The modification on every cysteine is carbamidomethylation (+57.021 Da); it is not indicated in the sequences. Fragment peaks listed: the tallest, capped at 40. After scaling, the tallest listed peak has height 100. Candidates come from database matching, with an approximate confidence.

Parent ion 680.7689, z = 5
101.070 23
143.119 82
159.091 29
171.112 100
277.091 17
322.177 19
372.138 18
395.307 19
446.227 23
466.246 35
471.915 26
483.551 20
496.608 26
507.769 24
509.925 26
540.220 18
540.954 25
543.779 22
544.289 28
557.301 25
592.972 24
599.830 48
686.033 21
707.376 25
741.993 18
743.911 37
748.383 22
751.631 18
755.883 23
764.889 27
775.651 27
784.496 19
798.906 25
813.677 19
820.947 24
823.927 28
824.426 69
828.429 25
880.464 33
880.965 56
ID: GLLIQDAHFHQLLCLLNSQIASVWHGTLSK (90%)
Mods: only the fixed ones
Calculated monoisotopic mass: 3398.7922 Da
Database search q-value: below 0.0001
Source protein: FAST kinase domain-containing protein 4 (TBRG4, Q969Z0)
Location: 119-148
Organism: Homo sapiens
Order not shown by the fragments: G1-L2, L3-L13, S18-Q19, I20-A21, S22-V23, W24-K30
Annotation: imm Q at 101.070 | a2 at 143.119 | imm W at 159.091 | b2 at 171.112 | y13(3+) at 471.915 | y9(2+) at 507.769 | y14(3+) at 509.925 | y11(2+) at 599.830 | y13(2+) at 707.376 | b13(2+) at 743.911 | y14-NH3(2+) at 755.883 | y15(2+) at 820.947 | b14(2+) at 823.927 | y7 at 828.429 | b15(2+) at 880.464 | b15(2+) M+1 at 880.965

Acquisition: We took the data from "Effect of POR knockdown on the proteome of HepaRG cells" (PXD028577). The sample analysed here came from Homo sapiens. Sample conditions: strain: HepaRG; material: differentiated HepaRG cells. Protein cleavage by trypsin. Spectra were acquired on 6550 iFunnel Q-TOF LC/MS.